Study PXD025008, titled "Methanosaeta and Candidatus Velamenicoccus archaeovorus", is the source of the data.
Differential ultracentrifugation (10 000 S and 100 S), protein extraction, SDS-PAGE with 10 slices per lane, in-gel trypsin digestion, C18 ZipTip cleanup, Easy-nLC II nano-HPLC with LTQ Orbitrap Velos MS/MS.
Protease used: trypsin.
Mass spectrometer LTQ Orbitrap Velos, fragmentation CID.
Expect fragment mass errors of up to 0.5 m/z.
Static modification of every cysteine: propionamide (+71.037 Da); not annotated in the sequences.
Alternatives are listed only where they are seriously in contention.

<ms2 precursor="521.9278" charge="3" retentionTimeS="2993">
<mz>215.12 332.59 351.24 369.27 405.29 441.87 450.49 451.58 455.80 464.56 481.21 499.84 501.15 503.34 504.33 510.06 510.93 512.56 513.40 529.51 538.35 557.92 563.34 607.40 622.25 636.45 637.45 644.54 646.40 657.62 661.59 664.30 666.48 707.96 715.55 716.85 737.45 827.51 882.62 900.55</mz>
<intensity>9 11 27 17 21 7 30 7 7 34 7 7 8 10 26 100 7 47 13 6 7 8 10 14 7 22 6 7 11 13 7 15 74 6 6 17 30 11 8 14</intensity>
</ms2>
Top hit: LTANYTYTDAVFGK - confident
PTMs: none | Calculated mass: 1562.7617 Da | Error: -0.1 ppm | Matched intensity: 59% | Backbone bonds with an ion: 7 of 13 | Measured neutral mass: 1562.762 Da | Order taken from the database: L1-T2, A3-Y5, D9-A10, F12-K14
Annotation: 215.12 b2; 351.24 y3; 369.27 y7(2+); 405.29 b7-H2O(2+); 441.87 y8-H2O(2+); 450.49 y4; 451.58 y4 isotope; 455.80 b8-H2O(2+); 464.56 b8(2+); 503.34 y5-H2O; 504.33 y5-NH3; 557.92 b10(2+); 563.34 b5; 607.40 b11(2+); 636.45 y6; 637.45 y6 isotope; 646.40 b6-H2O; 664.30 b6; 666.48 y12-H2O(2+); 737.45 y7; 827.51 b7; 900.55 y8